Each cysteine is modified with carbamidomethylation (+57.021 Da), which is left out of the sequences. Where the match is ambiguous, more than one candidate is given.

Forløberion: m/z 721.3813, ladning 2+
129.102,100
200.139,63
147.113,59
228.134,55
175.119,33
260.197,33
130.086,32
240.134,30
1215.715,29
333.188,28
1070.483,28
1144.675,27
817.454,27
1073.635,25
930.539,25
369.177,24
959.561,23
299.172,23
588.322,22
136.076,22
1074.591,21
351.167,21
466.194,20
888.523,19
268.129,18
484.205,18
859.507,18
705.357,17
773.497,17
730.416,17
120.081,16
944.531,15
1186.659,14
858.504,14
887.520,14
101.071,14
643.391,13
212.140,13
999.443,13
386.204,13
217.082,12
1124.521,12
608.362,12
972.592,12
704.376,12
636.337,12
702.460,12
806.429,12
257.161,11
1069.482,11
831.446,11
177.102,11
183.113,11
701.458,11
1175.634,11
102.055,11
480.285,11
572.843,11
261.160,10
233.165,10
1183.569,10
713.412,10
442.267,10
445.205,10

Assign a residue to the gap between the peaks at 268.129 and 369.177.
The two peaks differ by 101.048; this matches threonine (T), residue mass 101.048.

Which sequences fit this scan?
1) [Glu->pyro-Glu]-EGVTDADAKEAILK, confident

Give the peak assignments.
102.06 -> immonium E, 129.10 -> y1-H2O, 130.09 -> y1-NH3, 147.11 -> y1, 240.13 -> a3, 260.20 -> y2, 268.13 -> b3, 351.17 -> b4-H2O, 369.18 -> b4, 386.20 -> internal-ADAK, 442.27 -> internal-KEAI, 466.19 -> b5-H2O, 484.21 -> b5, 701.46 -> y6, 887.52 -> y8, 1069.48 -> b11

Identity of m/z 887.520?
It is y8 at m/z 887.520: the last 8 residues (DAKEAILK), charge 1+.

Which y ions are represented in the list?
y1, y2, y6 and y8.

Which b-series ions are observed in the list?
b3, b4, b5 and b11.